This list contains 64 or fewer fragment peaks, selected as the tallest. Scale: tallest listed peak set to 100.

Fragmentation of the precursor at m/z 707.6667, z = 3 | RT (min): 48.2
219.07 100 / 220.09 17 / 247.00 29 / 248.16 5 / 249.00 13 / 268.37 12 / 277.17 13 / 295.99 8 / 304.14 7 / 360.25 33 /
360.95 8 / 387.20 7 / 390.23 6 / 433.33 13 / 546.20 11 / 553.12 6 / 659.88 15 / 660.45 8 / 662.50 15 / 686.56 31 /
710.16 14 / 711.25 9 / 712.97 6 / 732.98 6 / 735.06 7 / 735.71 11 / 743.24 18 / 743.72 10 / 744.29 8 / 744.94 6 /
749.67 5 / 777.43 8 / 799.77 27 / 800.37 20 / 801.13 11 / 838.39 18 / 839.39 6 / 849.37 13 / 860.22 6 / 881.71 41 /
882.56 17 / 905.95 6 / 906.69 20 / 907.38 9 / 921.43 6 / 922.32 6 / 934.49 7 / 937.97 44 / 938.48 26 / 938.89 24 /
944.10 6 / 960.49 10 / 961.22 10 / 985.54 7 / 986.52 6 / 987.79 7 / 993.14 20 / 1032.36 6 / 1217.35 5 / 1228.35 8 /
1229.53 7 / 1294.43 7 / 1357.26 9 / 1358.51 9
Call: M(ox)VLYLKEDQM(ox)EYIEER 50%; else M(ox)VLYLKEDQM(ox)EYLEER 50%
These differ only by I and L, which have the same mass.
Neutral mass: 2119.978 Da
Fragment matches (first sequence): a2 = 219.07; b2 = 247.00; y2 = 304.14; b3 = 360.25; y3 = 433.33; y4 = 546.20; y11^2 = 743.24; y12^2 = 799.77; y6 = 838.39; y6 iso1 = 839.39; y13^2 = 881.71; y14^2 = 937.97; y7 = 985.54; y15^2 = 987.79; y9 = 1228.35; y9 iso1 = 1229.53

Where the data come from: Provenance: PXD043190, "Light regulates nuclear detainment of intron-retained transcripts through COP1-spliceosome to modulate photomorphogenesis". Sampled organism(s): Arabidopsis thaliana. Conditions of this sample: genotype: DCS6 overexpression (YFP tag); treatment: immunoprecipitation bait DCS6 (YFP tag). Enzymatic digestion was performed using trypsin. Data were collected with HCD fragmentation on Orbitrap Fusion. Fragments were measured at unit resolution, so match them within 0.5 m/z.